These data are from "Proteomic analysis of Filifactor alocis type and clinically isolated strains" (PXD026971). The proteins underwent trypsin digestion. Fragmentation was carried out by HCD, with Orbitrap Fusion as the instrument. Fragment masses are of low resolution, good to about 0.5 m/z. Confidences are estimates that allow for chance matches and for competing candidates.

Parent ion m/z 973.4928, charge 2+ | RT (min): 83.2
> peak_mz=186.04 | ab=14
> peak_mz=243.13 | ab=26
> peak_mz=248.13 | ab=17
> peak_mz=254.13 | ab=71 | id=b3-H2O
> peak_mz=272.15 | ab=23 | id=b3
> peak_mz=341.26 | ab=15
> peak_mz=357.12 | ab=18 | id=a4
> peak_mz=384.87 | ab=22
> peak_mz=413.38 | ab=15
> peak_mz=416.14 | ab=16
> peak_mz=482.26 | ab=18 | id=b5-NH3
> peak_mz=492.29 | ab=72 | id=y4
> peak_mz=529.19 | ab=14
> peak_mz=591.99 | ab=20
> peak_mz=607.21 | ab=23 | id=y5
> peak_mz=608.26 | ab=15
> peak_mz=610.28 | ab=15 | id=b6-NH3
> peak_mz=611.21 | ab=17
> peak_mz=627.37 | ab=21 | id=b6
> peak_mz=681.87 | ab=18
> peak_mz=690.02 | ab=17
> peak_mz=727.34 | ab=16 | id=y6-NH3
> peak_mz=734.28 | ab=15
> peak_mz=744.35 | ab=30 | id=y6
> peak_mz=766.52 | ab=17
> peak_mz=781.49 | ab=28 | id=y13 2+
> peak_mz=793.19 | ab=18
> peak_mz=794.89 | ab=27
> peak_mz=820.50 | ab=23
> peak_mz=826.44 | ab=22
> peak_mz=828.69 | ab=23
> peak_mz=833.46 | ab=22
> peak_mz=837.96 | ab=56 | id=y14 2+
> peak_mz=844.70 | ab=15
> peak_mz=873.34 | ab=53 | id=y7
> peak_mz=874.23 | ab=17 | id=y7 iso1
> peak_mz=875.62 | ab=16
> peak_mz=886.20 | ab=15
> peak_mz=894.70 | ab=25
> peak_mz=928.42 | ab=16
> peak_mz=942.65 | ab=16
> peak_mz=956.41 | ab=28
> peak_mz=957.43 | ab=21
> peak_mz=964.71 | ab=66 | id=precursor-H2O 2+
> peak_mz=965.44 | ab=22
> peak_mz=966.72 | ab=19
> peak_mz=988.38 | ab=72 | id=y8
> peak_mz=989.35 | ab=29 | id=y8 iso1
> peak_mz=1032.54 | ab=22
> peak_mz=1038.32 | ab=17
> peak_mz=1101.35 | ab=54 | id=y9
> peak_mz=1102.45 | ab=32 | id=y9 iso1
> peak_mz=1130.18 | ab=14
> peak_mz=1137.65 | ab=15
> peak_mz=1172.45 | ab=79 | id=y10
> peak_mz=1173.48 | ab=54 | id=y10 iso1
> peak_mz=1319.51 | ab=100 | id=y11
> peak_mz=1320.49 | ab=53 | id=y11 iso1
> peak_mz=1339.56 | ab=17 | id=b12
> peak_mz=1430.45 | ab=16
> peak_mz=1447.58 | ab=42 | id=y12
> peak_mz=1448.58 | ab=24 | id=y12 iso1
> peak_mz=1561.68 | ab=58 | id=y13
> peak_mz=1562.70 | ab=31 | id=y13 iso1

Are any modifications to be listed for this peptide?
Negative.

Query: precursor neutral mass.
1944.971 Da = 2 × (m/z − 1.00728).

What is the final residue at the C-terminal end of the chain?
Arginine, R.

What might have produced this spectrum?
GTLLNQFALDEHDGFLR (prob. 99%)